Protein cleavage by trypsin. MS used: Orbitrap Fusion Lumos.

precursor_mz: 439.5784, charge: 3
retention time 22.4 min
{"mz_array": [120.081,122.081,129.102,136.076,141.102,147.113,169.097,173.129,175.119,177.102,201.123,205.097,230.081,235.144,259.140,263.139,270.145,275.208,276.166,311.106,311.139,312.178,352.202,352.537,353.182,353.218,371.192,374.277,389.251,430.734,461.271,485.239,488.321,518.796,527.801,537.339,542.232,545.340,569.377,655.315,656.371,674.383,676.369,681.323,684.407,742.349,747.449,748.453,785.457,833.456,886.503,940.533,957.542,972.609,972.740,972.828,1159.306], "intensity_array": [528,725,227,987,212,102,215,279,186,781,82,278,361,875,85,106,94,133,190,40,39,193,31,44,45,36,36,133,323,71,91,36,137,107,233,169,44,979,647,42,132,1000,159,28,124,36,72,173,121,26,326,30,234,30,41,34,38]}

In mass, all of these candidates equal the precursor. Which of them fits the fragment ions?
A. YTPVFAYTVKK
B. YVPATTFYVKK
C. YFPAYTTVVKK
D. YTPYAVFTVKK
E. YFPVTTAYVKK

B (YVPATTFYVKK).

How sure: very strong
Annotation:
120.081  F immonium
129.102  y1-H2O
136.076  Y immonium
147.113  y1
235.144  a2
263.139  b2
270.145  int. PAT
275.208  y2
352.202  y9(3+)
371.192  int. PATT
374.277  y3
518.796  y9-H2O(2+)
527.801  y9(2+)
537.339  y4
681.323  int. PATTFY
684.407  y5
785.457  y6
886.503  y7
957.542  y8